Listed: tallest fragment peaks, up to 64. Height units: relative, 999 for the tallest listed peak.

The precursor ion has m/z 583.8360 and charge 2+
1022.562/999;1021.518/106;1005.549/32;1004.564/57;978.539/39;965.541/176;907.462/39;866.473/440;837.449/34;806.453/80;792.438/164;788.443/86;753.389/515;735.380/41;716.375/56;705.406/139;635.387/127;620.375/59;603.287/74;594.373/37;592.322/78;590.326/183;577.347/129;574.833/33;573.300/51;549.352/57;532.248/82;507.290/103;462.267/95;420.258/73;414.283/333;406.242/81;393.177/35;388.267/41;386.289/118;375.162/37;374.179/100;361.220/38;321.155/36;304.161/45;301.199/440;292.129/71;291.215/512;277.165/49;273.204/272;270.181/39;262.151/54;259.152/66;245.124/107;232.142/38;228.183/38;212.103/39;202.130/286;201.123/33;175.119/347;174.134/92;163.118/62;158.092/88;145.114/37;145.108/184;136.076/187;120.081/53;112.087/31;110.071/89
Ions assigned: y1 175.119 | y2 262.151 | y3 361.220 | y4 462.267 | y5 590.326 | y6 753.389 | y7 866.473 | y8 965.541 | b1 202.130 | b2 301.199 | b3 414.283 | b4 577.347 | b5 705.406 | b6 806.453 | y1-NH3 158.092 | y2-NH3 245.124 | y5-NH3 573.300 | y6-H2O 735.380 | b6-H2O 788.443 | a1 174.134 | a2 273.204 | a3 386.289 | a4 549.352 | parent-H2O^2+ 574.833 | TV internal 201.123 | YQ internal 292.129 | YQT internal 393.177 | immonium R-NH3 112.087 | immonium Y 136.076 | cleaved tag 145.108
Sequence: [iTRAQ4plex]-GVLYQTVSR [confident]
Calculated monoisotopic mass: 1165.6577 Da
Mass error: -0.2 ppm
Bonds covered: 8 of 8
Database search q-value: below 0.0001
Taxon: Mus musculus

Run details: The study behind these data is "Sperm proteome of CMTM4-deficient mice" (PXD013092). Species of origin: Mus musculus. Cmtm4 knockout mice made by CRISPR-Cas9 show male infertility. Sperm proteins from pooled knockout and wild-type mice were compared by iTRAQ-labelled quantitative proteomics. Sample details: material: sperm; itraq mix: Cmtm4 knockout and wild type. Enzyme: trypsin. For these measurements the instrument was Q Exactive.